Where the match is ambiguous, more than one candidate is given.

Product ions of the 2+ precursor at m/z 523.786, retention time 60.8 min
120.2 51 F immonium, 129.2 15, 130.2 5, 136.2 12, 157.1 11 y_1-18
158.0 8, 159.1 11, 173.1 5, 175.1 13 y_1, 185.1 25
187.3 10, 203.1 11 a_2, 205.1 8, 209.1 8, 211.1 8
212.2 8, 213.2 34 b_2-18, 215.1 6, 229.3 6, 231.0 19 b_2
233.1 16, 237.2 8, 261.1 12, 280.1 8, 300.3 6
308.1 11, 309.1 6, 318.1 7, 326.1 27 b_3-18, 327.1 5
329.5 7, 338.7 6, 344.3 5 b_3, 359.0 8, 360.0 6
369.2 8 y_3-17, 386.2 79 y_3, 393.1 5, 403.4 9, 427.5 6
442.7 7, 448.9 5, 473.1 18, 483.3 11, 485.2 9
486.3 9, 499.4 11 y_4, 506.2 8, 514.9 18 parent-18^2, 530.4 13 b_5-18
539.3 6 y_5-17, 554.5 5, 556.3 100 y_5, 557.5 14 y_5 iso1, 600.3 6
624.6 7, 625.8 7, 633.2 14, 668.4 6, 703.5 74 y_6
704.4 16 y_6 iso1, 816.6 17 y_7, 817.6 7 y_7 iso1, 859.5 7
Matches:
- ETLFGLPNR: 0.99
Mods: none | Monoisotopic mass: 1045.5556 Da | Intensity explained: 58% | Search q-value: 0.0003 | Observed mass: 1045.557 Da

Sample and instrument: Species: Methylorubrum extorquens PA1. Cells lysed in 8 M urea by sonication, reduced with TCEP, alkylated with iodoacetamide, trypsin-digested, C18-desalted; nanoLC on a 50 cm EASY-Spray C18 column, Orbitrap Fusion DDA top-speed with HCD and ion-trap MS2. Conditions of this sample: strain: PA1; material: bacterial cells. Digestion of the proteins employed trypsin. Spectra were acquired by HCD fragmentation; the instrument was Orbitrap Fusion. Fragment tolerance: 0.5 m/z.